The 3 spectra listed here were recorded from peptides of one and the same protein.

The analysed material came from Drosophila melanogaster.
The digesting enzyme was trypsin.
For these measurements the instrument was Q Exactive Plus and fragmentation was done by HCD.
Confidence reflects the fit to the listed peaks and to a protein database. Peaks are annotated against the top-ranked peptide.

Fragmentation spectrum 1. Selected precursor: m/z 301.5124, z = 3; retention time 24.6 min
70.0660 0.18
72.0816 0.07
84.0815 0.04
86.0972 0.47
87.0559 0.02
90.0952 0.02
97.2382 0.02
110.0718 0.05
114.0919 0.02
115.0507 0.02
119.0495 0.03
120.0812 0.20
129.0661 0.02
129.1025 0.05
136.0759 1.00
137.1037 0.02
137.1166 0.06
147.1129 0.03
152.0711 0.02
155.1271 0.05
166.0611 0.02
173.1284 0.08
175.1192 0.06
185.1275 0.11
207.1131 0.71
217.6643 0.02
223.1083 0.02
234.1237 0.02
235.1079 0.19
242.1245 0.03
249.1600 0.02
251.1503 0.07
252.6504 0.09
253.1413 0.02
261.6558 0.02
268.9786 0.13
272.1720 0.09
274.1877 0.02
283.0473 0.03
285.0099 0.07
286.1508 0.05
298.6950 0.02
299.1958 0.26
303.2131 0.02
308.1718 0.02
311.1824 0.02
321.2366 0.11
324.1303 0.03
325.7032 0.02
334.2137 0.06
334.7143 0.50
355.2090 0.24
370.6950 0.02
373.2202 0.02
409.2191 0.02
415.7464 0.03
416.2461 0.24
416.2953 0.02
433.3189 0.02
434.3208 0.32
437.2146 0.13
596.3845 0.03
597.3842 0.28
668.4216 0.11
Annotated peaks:
- L/I immonium, 86.0972
- Y immonium, 136.0759
- y_1, 185.1275
- a_2, 207.1131
- y_3(2+), 217.6643
- b_2, 235.1079
- y_4(2+), 299.1958
- y_2, 321.2366
- y_5(2+), 334.7143
- y_6(2+), 416.2461
- y_3, 434.3208
- y_4, 597.3842
- y_5, 668.4216
Sequence: AYAYIK[+8.0142]R[+10.0083], 99%

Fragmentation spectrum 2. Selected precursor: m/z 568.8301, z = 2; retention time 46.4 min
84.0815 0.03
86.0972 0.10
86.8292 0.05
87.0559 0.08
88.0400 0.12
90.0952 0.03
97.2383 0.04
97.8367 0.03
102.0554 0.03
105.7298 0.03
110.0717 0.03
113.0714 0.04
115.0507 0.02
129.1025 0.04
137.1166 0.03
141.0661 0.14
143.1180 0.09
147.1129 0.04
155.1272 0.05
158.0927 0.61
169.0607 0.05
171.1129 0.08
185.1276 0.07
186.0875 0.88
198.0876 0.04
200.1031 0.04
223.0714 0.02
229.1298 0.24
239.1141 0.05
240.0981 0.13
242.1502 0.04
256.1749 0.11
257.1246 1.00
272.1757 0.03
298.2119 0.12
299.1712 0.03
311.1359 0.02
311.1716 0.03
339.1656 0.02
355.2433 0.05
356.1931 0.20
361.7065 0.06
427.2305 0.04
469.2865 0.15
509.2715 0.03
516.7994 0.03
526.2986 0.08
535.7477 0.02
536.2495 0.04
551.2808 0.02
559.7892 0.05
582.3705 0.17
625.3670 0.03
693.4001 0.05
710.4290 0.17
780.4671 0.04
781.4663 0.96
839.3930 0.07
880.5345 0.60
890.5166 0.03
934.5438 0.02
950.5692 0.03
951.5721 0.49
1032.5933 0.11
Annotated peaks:
- L/I immonium, 86.0972
- a_1, 87.0559
- y_1-18, 137.1166
- int AV-28, 143.1180
- y_1, 155.1272
- a_2, 158.0927
- b_2-17, 169.0607
- int AV, 171.1129
- b_2, 186.0875
- int AQ, 200.1031
- a_3, 229.1298
- b_3-18, 239.1141
- b_3-17, 240.0981
- int QI, 242.1502
- y_2, 256.1749
- b_3, 257.1246
- int VAQ, 299.1712
- b_4-17, 339.1656
- y_3, 355.2433
- b_4, 356.1931
- b_5, 427.2305
- y_4, 469.2865
- y_5, 582.3705
- y_6-17, 693.4001
- y_6, 710.4290
- y_7, 781.4663
- y_8, 880.5345
- y_9-17, 934.5438
- y_9, 951.5721
Sequence: NAAVAQINVTK[+8.0142], 99%

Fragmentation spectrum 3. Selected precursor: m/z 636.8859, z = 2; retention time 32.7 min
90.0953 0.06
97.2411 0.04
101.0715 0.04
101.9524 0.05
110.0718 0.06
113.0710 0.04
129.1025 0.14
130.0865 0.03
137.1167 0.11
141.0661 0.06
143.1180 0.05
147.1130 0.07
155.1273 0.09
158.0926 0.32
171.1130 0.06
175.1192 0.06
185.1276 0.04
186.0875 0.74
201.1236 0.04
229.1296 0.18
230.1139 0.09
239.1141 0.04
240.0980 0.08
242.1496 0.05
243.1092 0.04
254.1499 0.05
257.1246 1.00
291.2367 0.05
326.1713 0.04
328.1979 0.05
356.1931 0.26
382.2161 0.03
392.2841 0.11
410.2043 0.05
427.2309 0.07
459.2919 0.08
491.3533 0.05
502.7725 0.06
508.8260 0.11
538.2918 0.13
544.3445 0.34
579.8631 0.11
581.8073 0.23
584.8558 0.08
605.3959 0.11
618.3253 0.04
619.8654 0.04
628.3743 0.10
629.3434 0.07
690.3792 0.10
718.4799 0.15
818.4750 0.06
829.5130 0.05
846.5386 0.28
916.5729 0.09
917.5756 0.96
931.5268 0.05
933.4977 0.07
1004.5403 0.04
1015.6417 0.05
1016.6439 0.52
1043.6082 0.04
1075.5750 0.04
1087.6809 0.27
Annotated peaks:
- Q immonium, 101.0715
- y_1-18, 137.1167
- int AV-28, 143.1180
- y_1, 155.1273
- a_2, 158.0926
- int AV, 171.1130
- b_2, 186.0875
- int VT, 201.1236
- a_3, 229.1296
- b_3-18, 239.1141
- b_3-17, 240.0980
- int QI, 242.1496
- b_3, 257.1246
- y_2, 291.2367
- a_4, 328.1979
- b_4, 356.1931
- y_3, 392.2841
- b_5-17, 410.2043
- b_5, 427.2309
- y_8(2+), 459.2919
- y_4, 491.3533
- y_9(2+), 508.8260
- y_10(2+), 544.3445
- y_11(2+), 579.8631
- y_5, 605.3959
- parent-17(2+), 628.3743
- y_6, 718.4799
- y_7-17, 829.5130
- y_7, 846.5386
- y_8, 917.5756
- y_9, 1016.6439
- y_10, 1087.6809
Sequence: NAAVAQINVTK[+8.0142]K[+8.0142], 99%

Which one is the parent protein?
RE66761p (Tom70, Q8MT29).

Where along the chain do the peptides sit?
AYAYIKR (334-340), NAAVAQINVTK (556-566), NAAVAQINVTKK (556-567).

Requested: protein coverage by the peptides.
Covered: 19 of 589 residues = 3%.